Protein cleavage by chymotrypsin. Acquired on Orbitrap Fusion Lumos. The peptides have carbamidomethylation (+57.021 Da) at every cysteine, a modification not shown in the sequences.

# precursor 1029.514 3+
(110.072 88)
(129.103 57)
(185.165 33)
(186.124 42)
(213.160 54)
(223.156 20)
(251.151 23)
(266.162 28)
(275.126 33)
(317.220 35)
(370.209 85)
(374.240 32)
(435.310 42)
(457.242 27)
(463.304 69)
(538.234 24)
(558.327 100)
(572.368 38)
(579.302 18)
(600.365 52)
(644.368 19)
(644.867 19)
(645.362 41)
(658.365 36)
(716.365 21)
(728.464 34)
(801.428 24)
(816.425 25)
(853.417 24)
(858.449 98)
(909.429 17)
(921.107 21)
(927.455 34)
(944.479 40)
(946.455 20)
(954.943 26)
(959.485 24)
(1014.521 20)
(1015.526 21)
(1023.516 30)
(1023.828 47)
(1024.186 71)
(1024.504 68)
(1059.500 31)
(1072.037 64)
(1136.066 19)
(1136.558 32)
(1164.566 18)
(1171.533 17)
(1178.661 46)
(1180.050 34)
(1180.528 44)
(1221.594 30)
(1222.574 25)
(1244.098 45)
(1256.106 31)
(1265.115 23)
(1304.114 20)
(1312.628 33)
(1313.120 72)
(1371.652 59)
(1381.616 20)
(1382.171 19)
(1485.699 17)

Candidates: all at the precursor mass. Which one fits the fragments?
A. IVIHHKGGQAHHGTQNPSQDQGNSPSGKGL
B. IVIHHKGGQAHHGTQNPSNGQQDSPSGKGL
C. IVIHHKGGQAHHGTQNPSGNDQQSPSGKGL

Answer: A

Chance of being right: 99%
Annotation: 317.220 -> y3+; 374.240 -> y4+; 558.327 -> y6+; 645.362 -> y7+; 816.425 -> y9+; 944.479 -> y10+; 1059.500 -> y11+; 1371.652 -> y14+; 1485.699 -> y15+; 954.943 -> y19++; 1180.050 -> y24++; 1244.098 -> y25++; 1312.628 -> y26++; 921.107 -> y27+++; 213.160 -> b2+; 463.304 -> b4+; 600.365 -> b5+; 728.464 -> b6+; 1178.661 -> b11+; 658.365 -> b12++; 801.428 -> b15++; 858.449 -> b16++; 1014.521 -> b19++; 1072.037 -> b20++; 1136.066 -> b21++; 1164.566 -> b22++; 1221.594 -> b23++; 1265.115 -> b24++; 927.455 -> y10-NH3+; 1171.533 -> y24-NH3++; 1304.114 -> y26-NH3++; 1256.106 -> b24-H2O++; 185.165 -> a2+; 435.310 -> a4+; 572.368 -> a5+; 1023.516 -> p-H2O+++; 186.124 -> int KG; 223.156 -> int IH-CO; 251.151 -> int IH; 266.162 -> int HK; 275.126 -> int HH; 370.209 -> int PSGK; 110.072 -> imm(H); 1136.558 -> b21++ 13C; 1313.120 -> y26++ 13C